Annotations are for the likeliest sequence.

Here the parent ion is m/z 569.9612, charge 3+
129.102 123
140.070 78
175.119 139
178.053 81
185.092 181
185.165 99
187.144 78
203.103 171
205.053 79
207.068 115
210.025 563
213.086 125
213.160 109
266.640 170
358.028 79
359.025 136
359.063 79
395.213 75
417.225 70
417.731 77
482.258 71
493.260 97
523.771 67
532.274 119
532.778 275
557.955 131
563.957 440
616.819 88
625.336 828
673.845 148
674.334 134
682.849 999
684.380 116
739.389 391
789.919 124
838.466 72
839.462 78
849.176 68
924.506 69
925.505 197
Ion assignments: 175.119 [y1 +R], 417.731 [y6++], 482.258 [y7++ +E], 532.778 [y8++ +T], 625.336 [y10++ +GK], 682.849 [y11++ +D], 739.389 [y12++ +L], 493.260 [y12+++], 789.919 [y13++ +T], 523.771 [y8-H2O++], 616.819 [y10-NH3++], 673.845 [y11-H2O++], 674.334 [y11-NH3++], 213.086 [b2-H2O], 203.103 [a2], 563.957 [precursor-H2O+++]
Proposed peptide: ETLDGKTEEFNRIR (confidence 99%)
Mods: none; Bond coverage: 8 of 13; Order taken from the database: G5-K6, E9-I13

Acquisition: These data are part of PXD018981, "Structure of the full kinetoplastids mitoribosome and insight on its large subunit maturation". Organisms in this study: Leishmania tarentolae and Trypanosoma cruzi cruzi. Protease: trypsin. Spectrometer: Q Exactive.